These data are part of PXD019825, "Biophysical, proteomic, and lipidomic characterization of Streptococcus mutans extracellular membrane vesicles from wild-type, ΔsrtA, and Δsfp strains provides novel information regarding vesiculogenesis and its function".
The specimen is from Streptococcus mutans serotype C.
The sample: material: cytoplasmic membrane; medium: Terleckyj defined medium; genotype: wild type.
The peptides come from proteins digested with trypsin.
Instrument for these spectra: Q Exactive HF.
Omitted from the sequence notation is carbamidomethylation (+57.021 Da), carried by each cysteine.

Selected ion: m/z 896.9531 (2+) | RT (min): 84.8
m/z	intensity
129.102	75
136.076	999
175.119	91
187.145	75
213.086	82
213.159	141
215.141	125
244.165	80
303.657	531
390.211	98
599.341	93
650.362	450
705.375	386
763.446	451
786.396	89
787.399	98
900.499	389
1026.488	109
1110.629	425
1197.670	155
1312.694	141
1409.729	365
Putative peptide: YGYPDSPLHIFINTR - 0.99
Formula: C84H121N21O23; Monoisotopic mass: 1791.8944 Da; Mass error: -1.5 ppm; Share of listed intensity explained: 76%; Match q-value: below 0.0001; Species: Streptococcus mutans; Precursor neutral mass: 1791.892 Da
Assigned peaks: Y immonium (136.076) | y6 (763.446) | y5 (650.362) | y9 (1110.629) | y7 (900.499) | y12^2+ (705.375) | y12 (1409.729) | y10 (1197.670) | y11 (1312.694) | y3 (390.211) | y10^2+ (599.341) | y1 (175.119) | int PD (213.086)